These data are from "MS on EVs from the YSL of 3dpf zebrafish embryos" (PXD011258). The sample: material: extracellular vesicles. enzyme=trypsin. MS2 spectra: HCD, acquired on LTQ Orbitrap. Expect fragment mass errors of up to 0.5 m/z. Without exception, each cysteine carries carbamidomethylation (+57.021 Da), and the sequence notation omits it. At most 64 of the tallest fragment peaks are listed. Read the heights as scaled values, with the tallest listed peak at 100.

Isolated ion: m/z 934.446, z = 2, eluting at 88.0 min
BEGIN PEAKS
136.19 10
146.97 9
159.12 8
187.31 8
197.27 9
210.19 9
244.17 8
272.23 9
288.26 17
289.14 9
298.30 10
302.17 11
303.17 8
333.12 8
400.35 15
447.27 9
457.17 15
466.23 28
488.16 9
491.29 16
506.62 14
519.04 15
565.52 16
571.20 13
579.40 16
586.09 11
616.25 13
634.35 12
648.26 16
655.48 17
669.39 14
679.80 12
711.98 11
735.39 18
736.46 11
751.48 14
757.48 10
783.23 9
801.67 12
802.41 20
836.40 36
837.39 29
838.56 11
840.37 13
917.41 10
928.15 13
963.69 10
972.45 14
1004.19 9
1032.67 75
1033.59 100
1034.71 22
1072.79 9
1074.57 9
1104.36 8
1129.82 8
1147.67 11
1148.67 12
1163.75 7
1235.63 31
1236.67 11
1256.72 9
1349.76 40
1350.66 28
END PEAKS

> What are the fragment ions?
466.23: y3 +YQR, 579.40: y4 +L, 735.39: y6 +GV, 1032.67: y9 +PVT, 1147.67: y10 +D, 1349.76: y12 +DS, 840.37: y15^2 +SGW, 333.12: b4, 519.04: b5 +W, 634.35: b6 +D, 1129.82: y10-H2O, 616.25: b6-H2O, 491.29: a5, 836.40: b8 or y7, 136.19: imm(Y), 159.12: imm(W), 736.46: y6+i, 1350.66: y12+i

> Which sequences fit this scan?
TSSGWDSDPVTGVLYQR
Confidence in the match: 0.99

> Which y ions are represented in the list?
y3, y4, y6, y9, y10, y12 and y15.